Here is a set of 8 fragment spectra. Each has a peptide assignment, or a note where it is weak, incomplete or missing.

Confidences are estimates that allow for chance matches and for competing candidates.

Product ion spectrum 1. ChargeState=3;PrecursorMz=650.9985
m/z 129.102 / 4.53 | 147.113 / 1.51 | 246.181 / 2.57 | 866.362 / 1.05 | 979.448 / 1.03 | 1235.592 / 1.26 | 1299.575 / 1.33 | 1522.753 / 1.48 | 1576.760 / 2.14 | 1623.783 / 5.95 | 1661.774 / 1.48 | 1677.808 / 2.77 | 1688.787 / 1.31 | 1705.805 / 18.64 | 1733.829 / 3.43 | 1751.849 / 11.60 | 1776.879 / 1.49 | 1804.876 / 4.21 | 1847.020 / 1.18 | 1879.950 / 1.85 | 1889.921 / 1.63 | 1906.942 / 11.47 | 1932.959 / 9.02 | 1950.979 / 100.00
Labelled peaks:
| m/z | ion |
|---|---|
| 147.113 | y1 +K |
| 246.181 | y2 +V |
| 1522.753 | y13 |
| 1623.783 | y14 +T |
| 1751.849 | y15 +Q |
| 1879.950 | y16 +K |
| 1576.760 | b14 |
| 1705.805 | b15 +E |
| 1804.876 | b16 +V |
| 129.102 | y1-H2O |
| 1733.829 | y15-H2O |
| 1688.787 | b15-NH3 |
| 1677.808 | a15 |
| 1776.879 | a16 |
| 1950.979 | parent |
Sequence: AKQTLENERGELANEVK + a sodium ion in place of a proton (+21.982 Da) (site open) (0.40)

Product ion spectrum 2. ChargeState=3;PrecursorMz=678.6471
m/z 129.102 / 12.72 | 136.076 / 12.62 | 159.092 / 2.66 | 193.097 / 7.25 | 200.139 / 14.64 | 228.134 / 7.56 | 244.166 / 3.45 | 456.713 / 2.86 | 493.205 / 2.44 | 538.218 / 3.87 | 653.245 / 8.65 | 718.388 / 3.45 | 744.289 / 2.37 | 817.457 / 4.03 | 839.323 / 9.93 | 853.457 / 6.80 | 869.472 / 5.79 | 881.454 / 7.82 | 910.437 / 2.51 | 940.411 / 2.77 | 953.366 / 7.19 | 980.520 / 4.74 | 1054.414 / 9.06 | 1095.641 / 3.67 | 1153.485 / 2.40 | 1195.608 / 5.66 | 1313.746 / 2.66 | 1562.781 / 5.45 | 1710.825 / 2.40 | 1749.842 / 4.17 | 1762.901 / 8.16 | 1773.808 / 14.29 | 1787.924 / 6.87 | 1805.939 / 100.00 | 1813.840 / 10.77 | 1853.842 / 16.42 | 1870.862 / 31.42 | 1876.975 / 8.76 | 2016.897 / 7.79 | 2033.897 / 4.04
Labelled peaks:
| m/z | ion |
|---|---|
| 538.218 | y4 |
| 653.245 | y5 +D |
| 839.323 | y6 +W |
| 953.366 | y7 +N |
| 1054.414 | y8 +T |
| 1813.840 | y15 |
| 980.520 | b8 |
| 1195.608 | b10 +TN |
| 129.102 | y1-H2O |
| 1749.842 | y15-CH4SO |
| 193.097 | a1 |
| 136.076 | imm(Y) |
| 159.092 | imm(W) |
Sequence: [Carbamidomethyl]-YPIEHGIITNWDDM[Oxidation]EK (0.35); alternatively YPIEH[Carbamidomethyl]GIITNWDDM[Oxidation]EK (0.05)
Positional isomers that this scan does not fully resolve.

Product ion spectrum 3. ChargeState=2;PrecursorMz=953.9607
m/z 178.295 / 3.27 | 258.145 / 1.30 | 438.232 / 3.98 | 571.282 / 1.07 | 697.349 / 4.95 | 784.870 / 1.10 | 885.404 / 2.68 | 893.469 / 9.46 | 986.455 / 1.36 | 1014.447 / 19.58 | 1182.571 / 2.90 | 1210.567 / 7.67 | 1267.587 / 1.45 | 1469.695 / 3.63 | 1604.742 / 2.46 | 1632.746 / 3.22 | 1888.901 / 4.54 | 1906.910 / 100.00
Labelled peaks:
| m/z | ion |
|---|---|
| 438.232 | y3 +YQK |
| 697.349 | y6 +GTT |
| 893.469 | y8 +PV |
| 571.282 | b4 |
| 885.404 | b7 +ENA |
| 1014.447 | b8 +E |
| 1210.567 | b10 +PV |
| 1267.587 | b11 +G |
| 1469.695 | b13 +TT |
| 1632.746 | b14 +Y |
| 258.145 | y2-NH3 |
| 986.455 | a8 |
| 1182.571 | a10 |
| 1604.742 | a14 |
| 1906.910 | parent |
Sequence: [Carbamidomethyl]-LREDENAEPVGTTYQK (0.20); alternatively LRE[Carbamidomethyl]DENAEPVGTTYQK (0.10); alternatively LRED[Carbamidomethyl]ENAEPVGTTYQK (0.05)
Positional isomers that this scan does not fully resolve.

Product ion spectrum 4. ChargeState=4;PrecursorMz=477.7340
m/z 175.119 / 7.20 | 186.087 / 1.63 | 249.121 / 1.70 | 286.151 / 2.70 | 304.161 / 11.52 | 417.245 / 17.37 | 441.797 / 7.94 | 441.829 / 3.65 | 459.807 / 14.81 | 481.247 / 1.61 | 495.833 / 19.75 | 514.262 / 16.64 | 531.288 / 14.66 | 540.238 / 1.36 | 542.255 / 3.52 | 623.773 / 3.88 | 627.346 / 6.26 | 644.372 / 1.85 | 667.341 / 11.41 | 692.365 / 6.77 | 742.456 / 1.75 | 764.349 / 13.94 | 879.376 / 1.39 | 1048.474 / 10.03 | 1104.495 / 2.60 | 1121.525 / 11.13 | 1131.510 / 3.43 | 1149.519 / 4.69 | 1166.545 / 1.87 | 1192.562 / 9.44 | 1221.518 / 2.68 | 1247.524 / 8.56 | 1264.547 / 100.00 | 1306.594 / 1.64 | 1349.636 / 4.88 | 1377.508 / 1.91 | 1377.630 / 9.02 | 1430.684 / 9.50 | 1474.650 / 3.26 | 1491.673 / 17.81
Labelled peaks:
| m/z | ion |
|---|---|
| 175.119 | y1 +R |
| 304.161 | y2 +E |
| 417.245 | y3 +L |
| 531.288 | y4 +N |
| 644.372 | y5 +L |
| 186.087 | b2 +AN |
| 1048.474 | b9 |
| 1149.519 | b10 +T |
| 1264.547 | b11 +D |
| 1377.630 | b12 +L |
| 1491.673 | b13 +N |
| 286.151 | y2-H2O |
| 514.262 | y4-NH3 |
| 627.346 | y5-NH3 |
| 1131.510 | b10-H2O |
| 1247.524 | b11-NH3 |
| 1474.650 | b13-NH3 |
| 1121.525 | a10 |
| 1349.636 | a12 |
Sequence: ANLQIDQINTDLNLER + a calcium ion in place of two protons (+37.947 Da) (site open) (0.90)
Protein: Myosin-9 (MYH9, P35579)

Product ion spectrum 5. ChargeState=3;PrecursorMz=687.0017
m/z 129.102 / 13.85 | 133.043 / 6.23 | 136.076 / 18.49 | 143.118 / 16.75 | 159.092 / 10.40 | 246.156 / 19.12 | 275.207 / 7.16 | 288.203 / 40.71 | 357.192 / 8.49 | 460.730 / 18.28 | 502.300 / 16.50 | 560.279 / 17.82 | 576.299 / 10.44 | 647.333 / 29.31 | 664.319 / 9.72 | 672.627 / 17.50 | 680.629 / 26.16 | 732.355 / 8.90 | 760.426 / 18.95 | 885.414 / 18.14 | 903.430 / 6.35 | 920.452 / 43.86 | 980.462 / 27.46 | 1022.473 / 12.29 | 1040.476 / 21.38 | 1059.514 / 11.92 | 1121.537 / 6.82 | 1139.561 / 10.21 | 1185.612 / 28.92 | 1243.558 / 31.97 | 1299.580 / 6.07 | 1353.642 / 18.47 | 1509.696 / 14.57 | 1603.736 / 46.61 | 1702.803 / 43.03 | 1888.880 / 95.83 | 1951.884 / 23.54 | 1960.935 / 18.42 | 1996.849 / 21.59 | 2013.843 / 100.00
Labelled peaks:
| m/z | ion |
|---|---|
| 275.207 | y2 +KK |
| 576.299 | y5 +DAD |
| 647.333 | y6 +A |
| 760.426 | y7 +L |
| 920.452 | y8 +C[Carbamidomethyl] |
| 460.730 | y8++ |
| 1603.736 | y14 |
| 1702.803 | y15 +V |
| 1888.880 | y16 +W |
| 980.462 | y17++ +A |
| 357.192 | b3 +VAW |
| 1040.476 | b9 |
| 1139.561 | b10 +V |
| 1299.580 | b11 +C[Carbamidomethyl] |
| 129.102 | y1-H2O |
| 903.430 | y8-NH3 |
| 1022.473 | b9-H2O |
| 1121.537 | b10-H2O |
| 143.118 | a2 |
| 133.043 | imm(C(cam)) |
| 159.092 | imm(W) |
Sequence: VAWVSH[Carbamidomethyl]DSTVC[Carbamidomethyl]LADADKK (0.60); alternatively VAWVSHD[Carbamidomethyl]STVC[Carbamidomethyl]LADADKK (0.10)
Positional isomers that this scan does not fully resolve.

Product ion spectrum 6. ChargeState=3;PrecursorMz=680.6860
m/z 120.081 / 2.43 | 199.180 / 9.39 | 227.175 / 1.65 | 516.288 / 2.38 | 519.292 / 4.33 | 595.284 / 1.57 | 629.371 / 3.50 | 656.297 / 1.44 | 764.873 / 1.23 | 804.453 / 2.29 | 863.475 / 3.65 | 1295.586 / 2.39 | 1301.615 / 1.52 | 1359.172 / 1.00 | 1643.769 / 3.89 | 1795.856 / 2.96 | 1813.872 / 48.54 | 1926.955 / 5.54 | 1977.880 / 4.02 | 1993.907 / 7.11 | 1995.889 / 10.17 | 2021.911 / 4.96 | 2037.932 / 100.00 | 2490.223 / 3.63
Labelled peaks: none
Sequence: unassigned

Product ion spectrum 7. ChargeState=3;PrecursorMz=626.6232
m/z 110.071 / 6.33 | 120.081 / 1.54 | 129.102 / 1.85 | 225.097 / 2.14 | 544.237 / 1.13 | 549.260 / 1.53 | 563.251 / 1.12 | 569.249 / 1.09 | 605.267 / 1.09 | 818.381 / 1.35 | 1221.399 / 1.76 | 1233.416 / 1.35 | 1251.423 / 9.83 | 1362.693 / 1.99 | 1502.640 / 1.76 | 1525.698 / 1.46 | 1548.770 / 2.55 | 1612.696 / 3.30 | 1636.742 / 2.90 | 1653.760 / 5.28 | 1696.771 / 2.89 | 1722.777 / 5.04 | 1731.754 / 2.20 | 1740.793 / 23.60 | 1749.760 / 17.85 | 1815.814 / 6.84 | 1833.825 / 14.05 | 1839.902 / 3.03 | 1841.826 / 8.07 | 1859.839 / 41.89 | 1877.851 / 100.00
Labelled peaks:
| m/z | ion |
|---|---|
| 549.260 | y9++ |
| 1525.698 | y13 |
| 1653.760 | y14 +Q |
| 1740.793 | y15 +S |
| 225.097 | b2 +HS |
| 1502.640 | b13 |
| 1731.754 | b15 +QT |
| 129.102 | y1-H2O |
| 605.267 | y10-NH3++ |
| 1636.742 | y14-NH3 |
| 818.381 | y14-H2O++ |
| 1722.777 | y15-H2O |
| 1612.696 | b14-H2O |
| 1877.851 | parent |
| 110.071 | imm(H) |
Sequence: HSQAVEELAEQLEQTK + a calcium ion in place of two protons (+37.947 Da) (site open) (0.40)

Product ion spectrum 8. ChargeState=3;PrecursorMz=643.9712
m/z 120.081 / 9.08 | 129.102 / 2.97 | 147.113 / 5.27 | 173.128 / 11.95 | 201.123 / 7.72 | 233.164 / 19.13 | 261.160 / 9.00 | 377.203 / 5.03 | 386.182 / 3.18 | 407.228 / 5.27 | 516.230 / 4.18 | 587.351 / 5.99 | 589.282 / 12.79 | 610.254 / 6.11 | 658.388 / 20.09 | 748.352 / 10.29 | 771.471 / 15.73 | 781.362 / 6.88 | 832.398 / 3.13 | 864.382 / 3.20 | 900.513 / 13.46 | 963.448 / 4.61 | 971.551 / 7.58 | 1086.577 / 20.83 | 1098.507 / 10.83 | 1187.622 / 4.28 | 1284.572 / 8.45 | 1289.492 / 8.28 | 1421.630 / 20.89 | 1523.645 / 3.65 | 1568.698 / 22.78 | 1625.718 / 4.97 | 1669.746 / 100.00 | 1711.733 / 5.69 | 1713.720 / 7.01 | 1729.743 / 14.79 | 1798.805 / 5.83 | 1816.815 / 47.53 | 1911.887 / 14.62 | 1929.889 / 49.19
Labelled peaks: none
Sequence: no confident match

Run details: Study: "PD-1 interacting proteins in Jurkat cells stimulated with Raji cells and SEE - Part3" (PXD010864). Sample organism: Homo sapiens. The protein sample was treated with trypsin for digestion. For these measurements the instrument was Orbitrap Fusion Lumos. Charge deconvolution was applied to those fragments whose charge was readable.